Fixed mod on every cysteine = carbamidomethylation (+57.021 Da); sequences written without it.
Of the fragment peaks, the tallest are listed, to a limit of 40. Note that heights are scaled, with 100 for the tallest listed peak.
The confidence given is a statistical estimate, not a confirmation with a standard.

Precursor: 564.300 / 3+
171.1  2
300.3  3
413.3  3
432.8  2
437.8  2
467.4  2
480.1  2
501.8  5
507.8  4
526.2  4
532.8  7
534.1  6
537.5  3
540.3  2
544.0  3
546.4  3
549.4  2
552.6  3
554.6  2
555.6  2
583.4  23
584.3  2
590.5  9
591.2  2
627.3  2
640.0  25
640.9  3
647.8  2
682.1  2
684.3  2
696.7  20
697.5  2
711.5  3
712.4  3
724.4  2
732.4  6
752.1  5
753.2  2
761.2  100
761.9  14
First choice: AVELLTMCVEEIKR, probability 90%
Elemental formula: C72H127N19O23S2
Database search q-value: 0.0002
Order not fixed by the main ion series: A1-V2, M7-R14
Fragment ions:
171.1  b2
300.3  b3
413.3  b4
526.2  b5
532.8  y8^2
583.4  y9^2
640.0  y10^2
696.7  y11^2
761.2  y12^2

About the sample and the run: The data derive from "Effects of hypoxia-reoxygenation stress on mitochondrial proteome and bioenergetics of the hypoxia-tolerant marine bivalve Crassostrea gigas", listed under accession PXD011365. Species of origin: Magallana gigas. The study asks how hypoxia-reoxygenation stress changes mitochondrial function and the mitochondrial proteome and phosphoproteome of the hypoxia-tolerant Pacific oyster. Gill mitochondria from oysters exposed to normoxia (control), 24 h hypoxia, or hypoxia followed by 1 h reoxygenation were analysed. Total mitochondrial proteome (n=3 per condition) and phosphoprotein-enriched fractions (n=5 per condition) were measured. Conditions of this sample: material: gill mitochondria; extract: phosphoprotein-enriched mitochondrial proteins. Digested with trypsin. Fragments were measured at unit resolution, so match them within 0.5 m/z.